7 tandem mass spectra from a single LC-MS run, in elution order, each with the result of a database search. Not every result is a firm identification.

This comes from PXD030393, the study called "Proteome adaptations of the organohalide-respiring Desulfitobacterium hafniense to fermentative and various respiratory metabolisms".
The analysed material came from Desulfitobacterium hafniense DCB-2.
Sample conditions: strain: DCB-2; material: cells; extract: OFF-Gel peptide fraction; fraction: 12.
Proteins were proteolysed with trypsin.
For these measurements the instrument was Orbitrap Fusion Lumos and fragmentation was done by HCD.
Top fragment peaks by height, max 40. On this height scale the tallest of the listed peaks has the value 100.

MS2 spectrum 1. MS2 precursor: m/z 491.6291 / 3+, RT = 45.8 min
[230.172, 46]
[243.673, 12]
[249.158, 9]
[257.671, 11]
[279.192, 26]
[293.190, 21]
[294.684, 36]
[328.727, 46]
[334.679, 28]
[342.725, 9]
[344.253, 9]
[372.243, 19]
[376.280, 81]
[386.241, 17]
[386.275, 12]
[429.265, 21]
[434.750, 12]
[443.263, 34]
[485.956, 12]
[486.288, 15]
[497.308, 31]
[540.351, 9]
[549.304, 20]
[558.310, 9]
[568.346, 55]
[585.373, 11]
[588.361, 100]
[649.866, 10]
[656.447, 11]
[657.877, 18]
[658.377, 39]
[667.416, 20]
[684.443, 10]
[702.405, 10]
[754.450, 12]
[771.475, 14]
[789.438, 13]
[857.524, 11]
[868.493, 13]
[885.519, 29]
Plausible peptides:
1. [+229.1629]-RQAVSNPDK[+229.1629], probability 0.99
Mods: a TMT 6/10/11-plex tag on the N-terminus and a TMT 6/10/11-plex tag on K9
Monoisotopic mass: 1471.8513 Da
Explained intensity: 73%
Taxon: Desulfitobacterium hafniense
Observed mass: 1471.865 Da
Fragment ions: 588.361 y3; 376.280 y1; 568.346 b3-NH3; 230.172 cleaved tag; 294.684 y3^2; 443.263 b6^2; 497.308 b2-NH3; 885.519 b6; 293.190 b3^2; 549.304 b8^2; 667.416 b4-NH3; 386.241 b5^2; 486.288 precursor-NH3^3 iso1; 771.475 b5; 789.438 y5; 868.493 b6-NH3; 485.956 precursor-NH3^3; 434.750 b6-NH3^2; 386.275 b1; 754.450 b5-NH3; 257.671 b2^2; 656.447 a4; 857.524 a6; 585.373 b3; 684.443 b4; 702.405 y4; 342.725 b4^2; 249.158 b2-NH3^2

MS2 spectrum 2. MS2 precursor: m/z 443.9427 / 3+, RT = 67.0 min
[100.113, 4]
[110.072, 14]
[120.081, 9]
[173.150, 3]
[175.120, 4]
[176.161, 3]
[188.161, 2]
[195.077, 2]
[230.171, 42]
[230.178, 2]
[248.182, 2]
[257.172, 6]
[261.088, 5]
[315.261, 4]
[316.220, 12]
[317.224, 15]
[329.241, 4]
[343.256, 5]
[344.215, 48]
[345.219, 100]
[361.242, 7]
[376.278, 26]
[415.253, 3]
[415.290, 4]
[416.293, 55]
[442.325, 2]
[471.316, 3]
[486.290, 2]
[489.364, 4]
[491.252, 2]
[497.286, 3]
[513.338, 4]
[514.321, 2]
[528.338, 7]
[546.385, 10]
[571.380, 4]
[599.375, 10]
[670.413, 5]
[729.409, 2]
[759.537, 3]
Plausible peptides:
1. [+229.1629]-IQGAAFHK[+229.1629], probability 0.95
Mods: a TMT 6/10/11-plex tag on the N-terminus and a TMT 6/10/11-plex tag on K8
Monoisotopic mass: 1328.7971 Da
Explained intensity: 31%
Taxon: Desulfitobacterium hafniense
Observed mass: 1328.806 Da
Fragment ions: 230.171 cleaved tag; 376.278 y1; 110.072 imm H; 599.375 b4; 120.081 imm F; 528.338 b3; 257.172 y2^2; 343.256 b1; 670.413 b5; 513.338 y2; 571.380 a4; 315.261 a1; 471.316 b2

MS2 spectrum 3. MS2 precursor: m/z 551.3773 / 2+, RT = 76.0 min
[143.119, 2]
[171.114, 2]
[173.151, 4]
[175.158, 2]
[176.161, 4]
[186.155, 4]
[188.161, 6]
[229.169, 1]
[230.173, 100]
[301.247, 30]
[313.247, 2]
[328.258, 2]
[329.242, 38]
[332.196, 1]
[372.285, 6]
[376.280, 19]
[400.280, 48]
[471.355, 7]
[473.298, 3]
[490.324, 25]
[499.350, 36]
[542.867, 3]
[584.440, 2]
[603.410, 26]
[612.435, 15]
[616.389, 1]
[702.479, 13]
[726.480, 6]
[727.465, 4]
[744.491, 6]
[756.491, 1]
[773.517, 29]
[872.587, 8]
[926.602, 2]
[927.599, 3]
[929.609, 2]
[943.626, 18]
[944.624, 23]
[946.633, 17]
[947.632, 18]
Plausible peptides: not identified
Observed mass: 1100.740 Da

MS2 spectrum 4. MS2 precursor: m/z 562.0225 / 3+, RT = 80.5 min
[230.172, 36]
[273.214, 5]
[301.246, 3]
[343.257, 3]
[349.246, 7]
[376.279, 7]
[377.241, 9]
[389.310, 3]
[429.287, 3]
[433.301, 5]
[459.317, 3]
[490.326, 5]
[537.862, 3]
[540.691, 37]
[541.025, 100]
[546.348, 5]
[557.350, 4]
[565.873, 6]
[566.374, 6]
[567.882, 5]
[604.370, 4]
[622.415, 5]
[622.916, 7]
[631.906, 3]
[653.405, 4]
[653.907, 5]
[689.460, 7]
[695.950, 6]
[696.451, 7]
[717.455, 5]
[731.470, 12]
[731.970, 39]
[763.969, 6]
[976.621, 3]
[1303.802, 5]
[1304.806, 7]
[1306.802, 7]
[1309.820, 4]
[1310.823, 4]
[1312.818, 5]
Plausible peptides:
1. [+229.1629]-FLGGIK[+229.1629]SM[+15.9949]K[+229.1629], probability 0.85
Mods: a TMT 6/10/11-plex tag on the N-terminus, a TMT 6/10/11-plex tag on K6, oxidation on M8 and a TMT 6/10/11-plex tag on K9
Monoisotopic mass: 1683.0362 Da
Explained intensity: 32%
Taxon: Desulfitobacterium hafniense
Observed mass: 1683.046 Da
Fragment ions: 540.691 precursor-CH4SO^3; 230.172 cleaved tag; 377.241 b1; 689.460 a5; 349.246 a1; 376.279 y1; 546.348 y3-CH4SO; 490.326 b2; 717.455 b5; 604.370 b4; 459.317 y2-CH4SO; 537.862 b6^2

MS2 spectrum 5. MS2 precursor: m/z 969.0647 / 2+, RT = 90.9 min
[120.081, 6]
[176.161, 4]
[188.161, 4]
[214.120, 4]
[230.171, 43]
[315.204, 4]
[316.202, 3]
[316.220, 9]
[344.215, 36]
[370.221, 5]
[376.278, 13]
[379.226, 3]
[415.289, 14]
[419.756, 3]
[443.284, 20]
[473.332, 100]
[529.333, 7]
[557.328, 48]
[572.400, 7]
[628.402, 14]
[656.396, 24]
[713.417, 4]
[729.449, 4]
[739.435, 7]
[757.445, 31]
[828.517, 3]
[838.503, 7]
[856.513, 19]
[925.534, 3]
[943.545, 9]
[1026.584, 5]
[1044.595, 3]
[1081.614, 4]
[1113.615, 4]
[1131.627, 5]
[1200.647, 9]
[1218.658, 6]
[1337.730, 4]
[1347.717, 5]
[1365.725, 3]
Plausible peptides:
1. [+229.1629]-NVNVTVSTSSFVPK[+229.1629], probability 0.99
Mods: a TMT 6/10/11-plex tag on the N-terminus and a TMT 6/10/11-plex tag on K14
Monoisotopic mass: 1936.1035 Da
Explained intensity: 94%
Taxon: Desulfitobacterium hafniense
Observed mass: 1936.115 Da
Fragment ions: 473.332 y2; 557.328 b3; 230.171 cleaved tag; 344.215 b1; 757.445 b5; 656.396 b4; 443.284 b2; 856.513 b6; 415.289 a2; 628.402 a4; 376.278 y1; 943.545 b7; 1200.647 b10-H2O; 316.220 a1; 739.435 b5-H2O; 572.400 y3; 529.333 a3; 838.503 b6-H2O; 120.081 imm F; 1218.658 b10; 1131.627 b9; 1347.717 b11-H2O; 1026.584 b8-H2O; 214.120 VN internal; 729.449 a5; 1081.614 y8; 1113.615 b9-H2O; 1337.730 a11; 1365.725 b11; 925.534 b7-H2O; 1044.595 b8; 828.517 a6

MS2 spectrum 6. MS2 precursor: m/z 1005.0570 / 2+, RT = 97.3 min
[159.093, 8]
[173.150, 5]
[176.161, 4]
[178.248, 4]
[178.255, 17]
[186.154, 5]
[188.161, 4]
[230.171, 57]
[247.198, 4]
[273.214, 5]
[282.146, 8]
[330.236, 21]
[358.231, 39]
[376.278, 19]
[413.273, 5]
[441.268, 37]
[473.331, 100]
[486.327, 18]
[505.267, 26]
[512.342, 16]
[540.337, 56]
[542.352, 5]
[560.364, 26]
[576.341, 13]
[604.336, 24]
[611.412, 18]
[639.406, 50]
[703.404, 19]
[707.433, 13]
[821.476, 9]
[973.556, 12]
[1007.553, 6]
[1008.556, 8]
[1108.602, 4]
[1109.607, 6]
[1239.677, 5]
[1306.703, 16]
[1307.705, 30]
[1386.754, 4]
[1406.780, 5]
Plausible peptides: no confident match
Observed mass: 2008.099 Da

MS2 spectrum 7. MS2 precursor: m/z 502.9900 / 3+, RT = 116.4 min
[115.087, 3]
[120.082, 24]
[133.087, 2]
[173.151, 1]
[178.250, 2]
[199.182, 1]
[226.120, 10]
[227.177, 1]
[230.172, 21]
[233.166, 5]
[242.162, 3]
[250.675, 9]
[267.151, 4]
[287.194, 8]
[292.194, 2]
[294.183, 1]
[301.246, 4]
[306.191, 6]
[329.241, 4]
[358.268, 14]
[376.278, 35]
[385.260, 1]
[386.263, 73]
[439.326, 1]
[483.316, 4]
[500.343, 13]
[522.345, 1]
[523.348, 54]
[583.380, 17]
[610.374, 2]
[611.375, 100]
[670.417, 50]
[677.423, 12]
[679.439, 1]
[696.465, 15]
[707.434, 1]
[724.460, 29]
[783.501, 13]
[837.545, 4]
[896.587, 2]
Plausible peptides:
1. [+229.1629]-GVPQILFFK[+229.1629], probability 0.99
Mods: a TMT 6/10/11-plex tag on the N-terminus and a TMT 6/10/11-plex tag on K9
Monoisotopic mass: 1505.9376 Da
Explained intensity: 86%
Observed mass: 1505.948 Da
Fragment ions: 611.375 b4; 386.263 b2; 523.348 y2; 670.417 y3; 376.278 y1; 724.460 b5; 120.082 imm F; 230.172 cleaved tag; 583.380 a4; 696.465 a5; 358.268 a2; 783.501 y4; 226.120 PQ internal; 287.194 b1; 483.316 b3; 837.545 b6; 896.587 y5; 707.434 b5-NH3; 199.182 IL-CO internal; 227.177 IL internal